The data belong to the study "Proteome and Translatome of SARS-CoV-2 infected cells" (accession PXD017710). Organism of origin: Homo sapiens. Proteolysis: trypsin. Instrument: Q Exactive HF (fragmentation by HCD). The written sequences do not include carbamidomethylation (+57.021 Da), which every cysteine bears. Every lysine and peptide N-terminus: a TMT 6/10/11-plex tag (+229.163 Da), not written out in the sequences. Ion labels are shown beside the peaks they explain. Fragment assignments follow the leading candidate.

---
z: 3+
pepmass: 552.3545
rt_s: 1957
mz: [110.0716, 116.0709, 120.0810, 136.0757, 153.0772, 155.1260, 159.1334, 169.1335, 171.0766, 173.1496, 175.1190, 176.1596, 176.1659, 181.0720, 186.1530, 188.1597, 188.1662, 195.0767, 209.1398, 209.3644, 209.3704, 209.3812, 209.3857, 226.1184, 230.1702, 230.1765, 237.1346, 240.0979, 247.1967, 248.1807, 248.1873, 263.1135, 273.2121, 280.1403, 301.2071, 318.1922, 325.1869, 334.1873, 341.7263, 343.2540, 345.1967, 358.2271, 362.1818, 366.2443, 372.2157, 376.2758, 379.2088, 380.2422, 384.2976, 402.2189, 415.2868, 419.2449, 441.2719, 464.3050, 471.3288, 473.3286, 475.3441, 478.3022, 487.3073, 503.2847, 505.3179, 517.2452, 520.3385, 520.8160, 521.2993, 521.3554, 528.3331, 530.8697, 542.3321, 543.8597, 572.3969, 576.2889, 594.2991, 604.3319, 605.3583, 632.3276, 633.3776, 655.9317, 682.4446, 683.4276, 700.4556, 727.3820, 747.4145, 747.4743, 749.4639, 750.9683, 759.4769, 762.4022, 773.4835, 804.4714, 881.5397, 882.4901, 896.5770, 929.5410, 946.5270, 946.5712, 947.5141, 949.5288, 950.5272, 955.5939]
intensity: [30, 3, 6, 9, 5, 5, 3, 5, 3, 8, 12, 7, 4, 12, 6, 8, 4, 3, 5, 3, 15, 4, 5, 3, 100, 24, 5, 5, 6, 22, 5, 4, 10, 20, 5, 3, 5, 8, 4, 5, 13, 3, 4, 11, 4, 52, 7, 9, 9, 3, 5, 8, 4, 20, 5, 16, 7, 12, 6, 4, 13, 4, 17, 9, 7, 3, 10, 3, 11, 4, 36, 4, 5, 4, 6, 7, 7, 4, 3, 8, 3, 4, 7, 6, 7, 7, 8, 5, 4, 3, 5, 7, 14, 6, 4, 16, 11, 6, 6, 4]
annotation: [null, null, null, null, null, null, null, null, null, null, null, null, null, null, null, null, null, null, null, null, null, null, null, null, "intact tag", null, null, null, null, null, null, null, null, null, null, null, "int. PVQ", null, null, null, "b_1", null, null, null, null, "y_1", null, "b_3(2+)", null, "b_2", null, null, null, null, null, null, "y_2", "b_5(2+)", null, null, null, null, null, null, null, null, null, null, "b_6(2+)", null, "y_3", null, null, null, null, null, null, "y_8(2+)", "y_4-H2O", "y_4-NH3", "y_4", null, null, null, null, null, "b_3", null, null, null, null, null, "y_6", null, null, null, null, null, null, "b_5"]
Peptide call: DGKPVQPVK (99%)
PTMs: only the fixed ones
Molecular formula: C67[13C]12H134N15[15N]3O19
Monoisotopic mass: 1654.0386 Da
Intensity explained: 32%
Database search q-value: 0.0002
Protein: Zinc finger matrin-type protein 2 (ZMAT2, Q96NC0)
Precursor neutral mass: 1654.042 Da